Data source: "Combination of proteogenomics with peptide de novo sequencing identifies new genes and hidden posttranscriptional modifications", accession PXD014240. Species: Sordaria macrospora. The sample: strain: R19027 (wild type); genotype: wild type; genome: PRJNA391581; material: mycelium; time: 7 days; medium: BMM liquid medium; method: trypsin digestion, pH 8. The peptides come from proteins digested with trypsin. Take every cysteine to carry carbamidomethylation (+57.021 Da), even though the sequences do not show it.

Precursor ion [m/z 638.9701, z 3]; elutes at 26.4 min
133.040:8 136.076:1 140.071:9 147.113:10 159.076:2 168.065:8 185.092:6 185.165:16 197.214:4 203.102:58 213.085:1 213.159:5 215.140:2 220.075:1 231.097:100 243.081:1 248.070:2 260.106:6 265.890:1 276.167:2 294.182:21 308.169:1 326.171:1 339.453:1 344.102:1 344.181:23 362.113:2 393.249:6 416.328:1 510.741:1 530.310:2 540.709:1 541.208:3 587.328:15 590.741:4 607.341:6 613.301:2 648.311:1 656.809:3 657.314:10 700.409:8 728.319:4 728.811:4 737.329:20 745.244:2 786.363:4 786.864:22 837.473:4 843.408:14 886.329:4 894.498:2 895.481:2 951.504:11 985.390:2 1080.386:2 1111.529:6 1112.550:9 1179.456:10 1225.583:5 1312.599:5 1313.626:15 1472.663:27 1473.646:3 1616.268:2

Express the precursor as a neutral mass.
By the relation M = (m/z − 1.00728) × 3, M is 1913.888 Da.

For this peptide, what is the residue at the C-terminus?
It is lysine (K).

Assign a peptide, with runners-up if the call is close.
TEIVCSNCGGHLGHVFK
How sure: 99%

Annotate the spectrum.
| m/z | ion |
|---|---|
| 147.11 | y1 |
| 185.17 | internal IV-CO |
| 203.10 | a2 |
| 213.09 | b2-H2O |
| 213.16 | internal IV |
| 220.08 | internal CS-CO |
| 231.10 | b2 |
| 248.07 | internal CS |
| 260.11 | internal VC |
| 294.18 | y2 |
| 308.17 | internal GHL |
| 326.17 | b3-H2O |
| 344.10 | internal CSN-H2O |
| 344.18 | b3 |
| 362.11 | internal CSN |
| 393.25 | y3 |
| 530.31 | y4 |
| 587.33 | y5 |
| 613.30 | y11++ |
| 648.31 | y12-NH3++ |
| 656.81 | y12++ |
| 700.41 | y6 |
| 728.32 | y13-NH3++ |
| 786.36 | y14++ |
| 837.47 | y7 |
| 894.50 | y8 |
| 951.50 | y9 |
| 1111.53 | y10 |
| 1225.58 | y11 |
| 1312.60 | y12 |
| 1472.66 | y13 |

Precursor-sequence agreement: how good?
We calculate m/z 638.9698, so the error is +0.4 ppm.